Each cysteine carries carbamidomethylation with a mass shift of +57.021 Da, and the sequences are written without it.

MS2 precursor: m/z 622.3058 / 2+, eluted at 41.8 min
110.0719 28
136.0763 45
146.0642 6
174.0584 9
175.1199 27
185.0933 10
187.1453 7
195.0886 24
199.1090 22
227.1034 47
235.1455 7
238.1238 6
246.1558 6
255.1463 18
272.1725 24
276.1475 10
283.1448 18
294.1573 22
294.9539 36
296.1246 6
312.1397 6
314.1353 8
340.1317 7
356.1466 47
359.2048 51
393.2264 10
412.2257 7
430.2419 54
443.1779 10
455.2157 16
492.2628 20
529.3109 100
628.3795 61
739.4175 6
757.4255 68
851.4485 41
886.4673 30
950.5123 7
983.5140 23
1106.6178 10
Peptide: [+42.0106]-MSPEEVVASPR (near certain, 99%)
Formula: C52H86N14O19S; Theoretical neutral mass: 1242.5914 Da; Precursor error: +4.5 ppm; Share of listed intensity explained: 70%; Bonds covered: 10 of 10; Protein match: E3 ubiquitin-protein ligase TRIM32 (TRIM32, Q13049); Organism: Homo sapiens
Peak annotations: 146.06 is a1, 174.06 is b1, 175.12 is y1, 185.09 is int(SP), 199.11 is int(PE-CO), 227.10 is int(PE), 255.15 is y2-NH3, 272.17 is y2, 296.12 is int(SPE-H2O), 314.14 is int(SPE), 340.13 is b3-H2O, 356.15 is int(PEE), 359.20 is y3, 430.24 is y4, 443.18 is int(SPEE), 455.22 is int(PEEV), 492.26 is y9²⁺, 529.31 is y5, 628.38 is y6, 739.42 is y7-H2O, 757.43 is y7, 886.47 is y8, 983.51 is y9

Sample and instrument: The origin of the sample is Homo sapiens. Fragmentation: HCD.